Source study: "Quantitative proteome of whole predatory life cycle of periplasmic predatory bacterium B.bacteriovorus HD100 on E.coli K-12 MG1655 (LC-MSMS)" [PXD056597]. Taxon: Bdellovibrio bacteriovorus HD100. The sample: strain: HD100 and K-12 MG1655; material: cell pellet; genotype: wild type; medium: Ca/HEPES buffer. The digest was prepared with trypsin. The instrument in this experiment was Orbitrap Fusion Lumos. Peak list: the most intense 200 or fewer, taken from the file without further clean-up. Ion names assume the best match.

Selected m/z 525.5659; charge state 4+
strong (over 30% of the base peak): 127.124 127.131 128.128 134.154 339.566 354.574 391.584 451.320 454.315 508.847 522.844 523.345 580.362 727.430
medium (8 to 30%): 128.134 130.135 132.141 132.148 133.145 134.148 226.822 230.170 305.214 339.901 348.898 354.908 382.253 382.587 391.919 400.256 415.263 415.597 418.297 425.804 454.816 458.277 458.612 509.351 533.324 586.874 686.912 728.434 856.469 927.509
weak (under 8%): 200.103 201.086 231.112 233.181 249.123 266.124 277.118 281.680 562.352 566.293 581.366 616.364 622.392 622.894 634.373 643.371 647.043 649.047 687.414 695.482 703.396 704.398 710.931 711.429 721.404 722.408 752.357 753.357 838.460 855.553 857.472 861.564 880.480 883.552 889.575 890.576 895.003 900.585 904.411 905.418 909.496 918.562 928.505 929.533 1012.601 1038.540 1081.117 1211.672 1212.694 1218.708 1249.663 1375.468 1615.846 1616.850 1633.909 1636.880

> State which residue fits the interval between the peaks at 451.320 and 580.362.
Gap of 129.042 observed, consistent with residue mass 129.043 for glutamate (E).

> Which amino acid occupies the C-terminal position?
The residue is lysine (K).

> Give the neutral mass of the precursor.
Evaluating 4 × (m/z − 1.00728) gives 2098.234 Da.

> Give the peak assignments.
y1 at 451.320 | y2 at 580.362 | y3 at 727.430 | y4 at 856.469 | y5 at 927.509 | b1 at 418.297 | b2²⁺ at 425.804 | b3²⁺ at 454.315 | b4²⁺ at 522.844 | b4³⁺ at 348.898 | b5²⁺ at 586.874 | b5³⁺ at 391.584 | b6²⁺ at 622.392 | b6³⁺ at 415.263 | b7²⁺ at 686.912 | b7³⁺ at 458.277 | y2-H2O at 562.352 | y2-H2O²⁺ at 281.680 | y4-H2O at 838.460 | y5-H2O at 909.496 | y6-NH3 at 1038.540 | int(QA) at 200.103 | int(AE) at 201.086 | int(EF-CO) at 249.123 | int(HQ) at 266.124 | int(EF) at 277.118 | whole tag at 305.214 | reporter ion at 127.124 | reporter ion at 127.131 | reporter ion at 128.128 | reporter ion at 128.134 | reporter ion at 130.135 | reporter ion at 132.141 | reporter ion at 132.148 | reporter ion at 133.145 | reporter ion at 134.148 | reporter ion at 134.154 | b5³⁺ isotope at 391.919 | b6³⁺ isotope at 415.597 | b3²⁺ isotope at 454.816 | b7³⁺ isotope at 458.612 | b4²⁺ isotope at 523.345 | y2 isotope at 581.366 | b6²⁺ isotope at 622.894 | b7²⁺ isotope at 687.414 | y3 isotope at 728.434 | y4 isotope at 857.472 | y5 isotope at 928.505

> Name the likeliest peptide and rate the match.
#1 (+304.21)-LK(+304.21)GHQAEFEK(+304.21) (0.99)
Further peaks fit a co-eluting peptide: (+304.21)-IDTSTGEYVER/3 at m/z 525.27, with b2 at 533.324 | y4 at 566.293 | b3 at 634.373 | b4 at 721.404 | y6 at 752.357